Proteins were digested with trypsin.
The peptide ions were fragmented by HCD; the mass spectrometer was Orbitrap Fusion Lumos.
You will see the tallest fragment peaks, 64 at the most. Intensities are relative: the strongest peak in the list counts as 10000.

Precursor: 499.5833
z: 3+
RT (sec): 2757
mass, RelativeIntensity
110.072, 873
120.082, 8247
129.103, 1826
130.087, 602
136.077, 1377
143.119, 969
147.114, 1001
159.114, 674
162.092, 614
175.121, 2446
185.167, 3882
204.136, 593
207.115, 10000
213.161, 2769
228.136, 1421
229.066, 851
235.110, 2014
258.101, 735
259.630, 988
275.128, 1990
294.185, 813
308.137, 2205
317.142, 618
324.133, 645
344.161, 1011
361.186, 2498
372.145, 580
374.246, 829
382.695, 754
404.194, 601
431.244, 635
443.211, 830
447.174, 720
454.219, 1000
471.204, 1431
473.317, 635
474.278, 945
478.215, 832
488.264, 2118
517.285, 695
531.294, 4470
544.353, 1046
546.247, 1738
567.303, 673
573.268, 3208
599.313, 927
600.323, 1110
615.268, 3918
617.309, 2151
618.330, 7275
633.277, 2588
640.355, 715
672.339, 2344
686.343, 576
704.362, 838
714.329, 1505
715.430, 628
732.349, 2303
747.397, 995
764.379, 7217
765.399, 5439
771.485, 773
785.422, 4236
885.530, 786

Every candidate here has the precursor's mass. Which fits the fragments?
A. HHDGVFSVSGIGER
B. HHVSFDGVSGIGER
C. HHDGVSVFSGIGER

Option C. b and y ion matches: 7 for A, 5 for B and 11 for C.

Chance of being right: 0.99
Fragment assignments:
- y1, 175.121
- y3, 361.186
- y5, 531.294
- y6, 618.330
- y7, 765.399
- b2, 275.128
- b4, 447.174
- b5, 546.247
- b6, 633.277
- b6²⁺, 317.142
- b7, 732.349
- y3-NH3, 344.161
- b3-H2O, 372.145
- b6-H2O, 615.268
- b6-H2O²⁺, 308.137
- internal FS-CO, 207.115
- internal GIG, 228.136
- internal FS, 235.110
- imm. H, 110.072
- imm. F, 120.082